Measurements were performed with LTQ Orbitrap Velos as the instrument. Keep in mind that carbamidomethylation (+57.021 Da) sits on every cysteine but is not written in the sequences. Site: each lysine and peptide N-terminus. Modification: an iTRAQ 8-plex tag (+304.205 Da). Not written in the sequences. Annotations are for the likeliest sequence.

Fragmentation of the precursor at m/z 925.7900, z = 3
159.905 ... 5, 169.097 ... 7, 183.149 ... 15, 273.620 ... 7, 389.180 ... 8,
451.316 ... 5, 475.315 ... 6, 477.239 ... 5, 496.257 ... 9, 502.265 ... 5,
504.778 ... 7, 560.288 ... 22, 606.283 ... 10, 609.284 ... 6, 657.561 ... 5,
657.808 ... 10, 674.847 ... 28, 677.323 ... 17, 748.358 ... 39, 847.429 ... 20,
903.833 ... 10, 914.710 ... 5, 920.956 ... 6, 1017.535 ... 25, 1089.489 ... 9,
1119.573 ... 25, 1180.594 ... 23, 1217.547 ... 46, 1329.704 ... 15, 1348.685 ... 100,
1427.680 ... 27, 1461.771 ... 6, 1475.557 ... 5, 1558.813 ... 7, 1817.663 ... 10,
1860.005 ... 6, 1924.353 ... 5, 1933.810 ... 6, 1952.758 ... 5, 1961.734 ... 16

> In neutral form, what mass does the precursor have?
Neutral mass = 3 × (m/z − 1.00728) = 2774.348 Da.

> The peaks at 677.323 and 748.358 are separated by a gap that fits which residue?
Gap 71.035: alanine (A), residue mass 71.037.

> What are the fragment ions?
477.239 -> y4, 606.283 -> y5, 677.323 -> y6, 748.358 -> y7, 847.429 -> y8, 1017.535 -> y10, 1180.594 -> y11, 1348.685 -> y13, 674.847 -> y13^2, 1461.771 -> y14, 1558.813 -> y15, 475.315 -> b2, 1089.489 -> b8, 1217.547 -> b9, 1427.680 -> b11, 920.956 -> y18-18^2, 1119.573 -> b9-98, 1329.704 -> b11-98, 169.097 -> internal-PA, 389.180 -> internal-PAYG, 502.265 -> internal-PAYGL

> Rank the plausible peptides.
AVAS(ph)FGGDQPLPAYGLVAAETNSR
Assignment confidence: secure, 99%

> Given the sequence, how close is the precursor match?
The calculated m/z comes out at 925.7934, for an error of -3.7 ppm.

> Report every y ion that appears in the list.
y4, y5, y6, y7, y8, y10, y11, y13, y14 and y15.